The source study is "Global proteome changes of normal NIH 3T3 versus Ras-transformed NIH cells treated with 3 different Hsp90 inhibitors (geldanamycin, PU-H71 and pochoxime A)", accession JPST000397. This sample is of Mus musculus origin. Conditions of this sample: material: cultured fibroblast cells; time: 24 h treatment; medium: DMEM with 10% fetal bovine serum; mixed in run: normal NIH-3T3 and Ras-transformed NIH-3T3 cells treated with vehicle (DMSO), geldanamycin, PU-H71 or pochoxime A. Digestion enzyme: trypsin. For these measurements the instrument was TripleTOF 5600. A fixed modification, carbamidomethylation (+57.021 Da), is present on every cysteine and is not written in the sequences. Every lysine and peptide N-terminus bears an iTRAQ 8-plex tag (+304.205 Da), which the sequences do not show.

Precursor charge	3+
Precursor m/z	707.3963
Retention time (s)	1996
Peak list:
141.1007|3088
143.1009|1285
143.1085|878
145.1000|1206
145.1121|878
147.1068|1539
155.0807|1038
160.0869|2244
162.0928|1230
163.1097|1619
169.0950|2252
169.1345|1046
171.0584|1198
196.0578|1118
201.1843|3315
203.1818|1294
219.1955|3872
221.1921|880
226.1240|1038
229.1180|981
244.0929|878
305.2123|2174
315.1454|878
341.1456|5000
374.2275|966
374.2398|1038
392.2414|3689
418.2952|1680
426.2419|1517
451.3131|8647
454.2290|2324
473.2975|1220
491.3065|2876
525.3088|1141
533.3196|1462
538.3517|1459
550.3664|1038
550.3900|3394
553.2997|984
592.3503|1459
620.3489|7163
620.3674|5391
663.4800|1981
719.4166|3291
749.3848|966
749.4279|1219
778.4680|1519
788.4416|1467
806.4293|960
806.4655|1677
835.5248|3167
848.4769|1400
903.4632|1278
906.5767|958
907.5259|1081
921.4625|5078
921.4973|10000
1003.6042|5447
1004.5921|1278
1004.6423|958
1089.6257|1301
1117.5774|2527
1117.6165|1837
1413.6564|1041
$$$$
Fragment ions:
  451.3131 y1
  550.3900 y2
  663.4800 y3
  835.5248 y5
  1003.6042 y7
  392.2414 b1
  491.3065 b2
  620.3489 b3
  719.4166 b4
  806.4655 b5
  921.4973 b6
  1117.6165 b8
  473.2975 b2-H2O
  788.4416 b5-H2O
  903.4632 b6-H2O
  592.3503 a3
  229.1180 VE internal
  244.0929 AGD internal
  341.1456 PAGD internal
  454.2290 PAGDL internal
  553.2997 PAGDLV internal
  305.2123 tag ion
Proposed sequence: SVEVSDPVPAGDLVK - strong, 90%
Precursor mass error: -14.9 ppm
Intensity explained: 51%
Backbone bonds with an ion: 11 of 14
Residues whose order the peaks leave open: P7-V8, P9-A10, G11-D12